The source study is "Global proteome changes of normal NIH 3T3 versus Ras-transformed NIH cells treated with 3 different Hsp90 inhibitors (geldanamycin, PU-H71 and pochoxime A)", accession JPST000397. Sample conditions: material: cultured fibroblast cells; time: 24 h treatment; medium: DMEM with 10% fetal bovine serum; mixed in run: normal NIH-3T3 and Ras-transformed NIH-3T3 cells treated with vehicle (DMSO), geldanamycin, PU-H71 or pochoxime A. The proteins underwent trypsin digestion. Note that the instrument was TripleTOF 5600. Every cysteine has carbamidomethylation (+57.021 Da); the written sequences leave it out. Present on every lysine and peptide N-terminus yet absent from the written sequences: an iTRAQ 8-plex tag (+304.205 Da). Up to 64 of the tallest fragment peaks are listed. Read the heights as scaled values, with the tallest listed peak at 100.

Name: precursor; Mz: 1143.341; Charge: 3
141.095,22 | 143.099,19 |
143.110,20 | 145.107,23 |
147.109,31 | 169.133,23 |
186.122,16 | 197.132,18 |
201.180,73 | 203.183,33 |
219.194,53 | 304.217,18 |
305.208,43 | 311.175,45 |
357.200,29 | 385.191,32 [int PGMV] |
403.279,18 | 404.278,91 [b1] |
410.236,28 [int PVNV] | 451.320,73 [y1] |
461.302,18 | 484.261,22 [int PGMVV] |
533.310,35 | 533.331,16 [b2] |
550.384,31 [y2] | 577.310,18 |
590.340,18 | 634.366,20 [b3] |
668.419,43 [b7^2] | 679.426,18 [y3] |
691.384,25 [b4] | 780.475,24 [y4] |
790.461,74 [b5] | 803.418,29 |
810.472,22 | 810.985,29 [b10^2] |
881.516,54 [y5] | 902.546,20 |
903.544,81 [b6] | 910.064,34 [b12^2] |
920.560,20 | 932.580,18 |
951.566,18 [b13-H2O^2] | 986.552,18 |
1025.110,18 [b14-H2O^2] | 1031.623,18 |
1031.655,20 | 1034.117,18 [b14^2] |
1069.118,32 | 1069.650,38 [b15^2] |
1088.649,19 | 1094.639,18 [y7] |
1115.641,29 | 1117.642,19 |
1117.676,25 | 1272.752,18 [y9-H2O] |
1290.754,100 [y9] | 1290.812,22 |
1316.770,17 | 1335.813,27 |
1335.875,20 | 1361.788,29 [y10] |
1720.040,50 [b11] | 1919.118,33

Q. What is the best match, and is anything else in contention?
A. VETGVLKPGMVVTFAPVNVTTEVK
ID confidence: 99%

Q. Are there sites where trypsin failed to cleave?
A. None present.